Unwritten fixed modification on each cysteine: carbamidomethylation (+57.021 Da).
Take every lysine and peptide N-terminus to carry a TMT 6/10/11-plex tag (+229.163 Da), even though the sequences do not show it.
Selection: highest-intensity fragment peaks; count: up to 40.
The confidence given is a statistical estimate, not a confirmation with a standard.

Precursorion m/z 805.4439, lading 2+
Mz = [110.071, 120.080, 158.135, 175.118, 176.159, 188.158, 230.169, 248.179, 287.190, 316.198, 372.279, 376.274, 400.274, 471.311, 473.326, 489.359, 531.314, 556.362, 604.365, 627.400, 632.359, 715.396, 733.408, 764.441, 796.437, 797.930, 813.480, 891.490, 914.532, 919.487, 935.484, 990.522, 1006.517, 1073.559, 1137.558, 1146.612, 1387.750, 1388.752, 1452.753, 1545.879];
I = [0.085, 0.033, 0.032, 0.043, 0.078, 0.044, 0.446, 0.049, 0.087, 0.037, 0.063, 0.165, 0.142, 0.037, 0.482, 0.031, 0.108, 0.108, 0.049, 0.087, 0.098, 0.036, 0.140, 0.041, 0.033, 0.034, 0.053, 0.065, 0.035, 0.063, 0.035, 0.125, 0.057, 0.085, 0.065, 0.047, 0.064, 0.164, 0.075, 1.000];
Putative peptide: GLMTTWAM(ox)PK, 0.98
PTMs: oxidation on M8 | Share of listed intensity explained: 56% | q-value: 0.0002 | Taxon: Nematostella vectensis
Matched peaks: 473.33 y(2); 230.17 tag ion; 376.27 y(1); 400.27 b(2); 733.41 b(5); 990.52 b(7); 531.31 b(3); 556.36 y(3)-CH4SO; 632.36 b(4); 287.19 b(1); 627.40 y(4)-CH4SO; 1073.56 b(8)-CH4SO; 891.49 a(6); 1137.56 b(8); 372.28 a(2); 919.49 b(6); 813.48 y(5)-CH4SO; 604.37 a(4); 1146.61 y(8)-CH4SO; 715.40 b(5)-H2O; 796.44 prec-H2O++

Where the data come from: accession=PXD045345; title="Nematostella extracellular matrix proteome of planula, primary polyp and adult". Sample species: Nematostella vectensis. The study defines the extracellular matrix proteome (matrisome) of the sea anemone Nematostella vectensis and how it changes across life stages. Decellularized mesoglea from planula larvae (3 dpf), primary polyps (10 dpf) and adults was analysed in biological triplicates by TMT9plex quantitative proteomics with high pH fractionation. Conditions of this sample: material: decellularized mesoglea (extracellular matrix). The proteins were cleaved with trypsin. Measured on Q Exactive.